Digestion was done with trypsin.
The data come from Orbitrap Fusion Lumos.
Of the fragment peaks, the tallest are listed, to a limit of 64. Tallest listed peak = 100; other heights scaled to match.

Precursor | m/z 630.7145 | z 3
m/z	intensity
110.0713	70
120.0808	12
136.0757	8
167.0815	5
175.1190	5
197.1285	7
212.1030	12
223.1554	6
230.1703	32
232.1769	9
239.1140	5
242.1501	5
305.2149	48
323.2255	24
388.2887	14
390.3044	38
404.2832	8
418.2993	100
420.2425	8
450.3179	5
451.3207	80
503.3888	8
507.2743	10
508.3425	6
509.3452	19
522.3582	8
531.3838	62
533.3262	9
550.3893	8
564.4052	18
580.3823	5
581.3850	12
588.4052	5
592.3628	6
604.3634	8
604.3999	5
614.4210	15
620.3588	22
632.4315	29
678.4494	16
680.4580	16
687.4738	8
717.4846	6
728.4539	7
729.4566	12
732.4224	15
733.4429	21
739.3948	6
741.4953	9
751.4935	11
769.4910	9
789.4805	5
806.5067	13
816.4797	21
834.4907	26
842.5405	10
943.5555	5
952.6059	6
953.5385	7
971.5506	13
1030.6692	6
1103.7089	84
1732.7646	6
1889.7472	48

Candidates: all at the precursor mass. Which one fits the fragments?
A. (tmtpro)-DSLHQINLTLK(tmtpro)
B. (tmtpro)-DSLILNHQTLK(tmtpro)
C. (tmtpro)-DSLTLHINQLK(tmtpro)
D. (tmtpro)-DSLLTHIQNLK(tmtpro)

Choose D, (tmtpro)-DSLLTHIQNLK(tmtpro). Ion matches (b and y): 5 for A, 6 for B, 8 for C and 10 for D.

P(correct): 99%
Peak assignments:
imm(H) 110.0713
cleaved tag 305.2149
b1 420.2425
y1 451.3207
b2 507.2743
y2 564.4052
a3 592.3628
b3 620.3588
y3 678.4494
b4 733.4429
y4-17 789.4805
y4 806.5067
b5-18 816.4797
b5 834.4907
a6 943.5555
b6-18 953.5385
b6 971.5506